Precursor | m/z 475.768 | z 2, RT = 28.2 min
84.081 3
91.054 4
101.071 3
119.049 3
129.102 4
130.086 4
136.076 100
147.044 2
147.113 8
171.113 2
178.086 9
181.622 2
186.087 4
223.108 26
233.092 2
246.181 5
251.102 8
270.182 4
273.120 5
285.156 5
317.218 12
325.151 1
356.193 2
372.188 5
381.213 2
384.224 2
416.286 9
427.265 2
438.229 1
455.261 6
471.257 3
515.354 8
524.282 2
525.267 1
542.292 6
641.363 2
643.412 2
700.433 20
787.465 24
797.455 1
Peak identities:
147.11  y1
246.18  y2
317.22  y3
416.29  y4
515.35  y5
643.41  y6
700.43  y7
787.47  y8
251.10  b2
129.10  y1-H2O
130.09  y1-NH3
233.09  b2-H2O
223.11  a2
171.11  internal VA
186.09  internal GQ
270.18  internal VVA
273.12  internal SGQ
285.16  internal GQV
372.19  internal SGQV
384.22  internal GQVV
84.08  immonium K-NH3
101.07  immonium Q
136.08  immonium Y
Sequences that fit:
1. YSGQVVAVK (prob. 99%)
Modifications: none
Calculated mass: 949.5233 Da
Matched intensity: 84%
Bonds covered: 8 of 8
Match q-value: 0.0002

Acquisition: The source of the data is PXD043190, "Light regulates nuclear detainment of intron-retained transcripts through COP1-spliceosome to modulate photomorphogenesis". The analysed material came from Arabidopsis thaliana. Experimental condition: genotype: DCS3 overexpression (HA tag); treatment: immunoprecipitation bait DCS3 (HA tag). The proteins underwent trypsin digestion. How were the spectra acquired? On Orbitrap Fusion, using HCD.